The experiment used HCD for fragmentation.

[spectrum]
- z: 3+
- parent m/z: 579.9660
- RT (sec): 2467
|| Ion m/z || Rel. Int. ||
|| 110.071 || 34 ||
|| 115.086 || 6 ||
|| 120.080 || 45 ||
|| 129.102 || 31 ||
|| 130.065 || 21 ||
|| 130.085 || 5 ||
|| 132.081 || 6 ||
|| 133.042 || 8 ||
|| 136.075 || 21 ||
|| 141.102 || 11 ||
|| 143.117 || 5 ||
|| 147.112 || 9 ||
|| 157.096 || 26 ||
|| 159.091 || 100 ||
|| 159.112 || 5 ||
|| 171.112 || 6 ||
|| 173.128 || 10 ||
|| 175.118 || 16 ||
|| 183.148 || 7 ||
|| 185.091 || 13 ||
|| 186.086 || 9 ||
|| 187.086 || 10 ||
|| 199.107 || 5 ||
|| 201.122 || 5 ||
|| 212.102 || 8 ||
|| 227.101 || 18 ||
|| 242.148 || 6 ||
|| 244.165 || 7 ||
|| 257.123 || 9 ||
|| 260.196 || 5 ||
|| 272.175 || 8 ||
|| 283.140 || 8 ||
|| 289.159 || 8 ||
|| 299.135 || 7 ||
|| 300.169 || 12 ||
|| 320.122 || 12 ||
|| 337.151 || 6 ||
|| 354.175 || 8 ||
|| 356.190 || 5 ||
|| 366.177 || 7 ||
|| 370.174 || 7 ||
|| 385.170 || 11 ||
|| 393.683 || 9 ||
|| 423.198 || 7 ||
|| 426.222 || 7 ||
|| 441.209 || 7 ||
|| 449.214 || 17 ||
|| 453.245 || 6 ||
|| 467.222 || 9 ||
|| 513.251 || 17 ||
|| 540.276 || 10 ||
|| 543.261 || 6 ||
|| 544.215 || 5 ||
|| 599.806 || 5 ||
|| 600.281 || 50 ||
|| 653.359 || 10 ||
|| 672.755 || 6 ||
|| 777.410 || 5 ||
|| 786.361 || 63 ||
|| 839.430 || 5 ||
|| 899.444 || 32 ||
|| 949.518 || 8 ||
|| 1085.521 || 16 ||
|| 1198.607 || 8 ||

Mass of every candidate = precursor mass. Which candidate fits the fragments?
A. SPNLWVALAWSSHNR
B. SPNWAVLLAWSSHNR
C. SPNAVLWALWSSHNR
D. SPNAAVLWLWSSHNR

Candidate D.

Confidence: 0.99
Labelled peaks:
- W immonium, 159.091
- y6, 786.361
- y5, 600.281
- H immonium, 110.071
- y7, 899.444
- a2, 157.096
- y4, 513.251
- y8, 1085.521
- y1, 175.118
- b2, 185.091
- internal-LW, 300.169
- y6-NH3 2+, 385.170
- b7, 653.359
- b6, 540.276
- internal-NA, 186.086
- internal-NAA, 257.123
- y6 2+, 393.683
- internal-LW-CO, 272.175
- internal-PNAA, 354.175
- internal-PN, 212.102
- internal-PNA, 283.140
- y9, 1198.607
- y2, 289.159
- y3, 426.222
- b5, 441.209
- b5-H2O, 423.198
- b4, 370.174
- b3, 299.135
- internal-AAV, 242.148
- internal-AV, 171.112
- internal-PNAAV, 453.245
- y8 2+, 543.261
- y9 2+, 599.806
- b8, 839.430
- internal-AV-CO, 143.117
- internal-NAAV, 356.190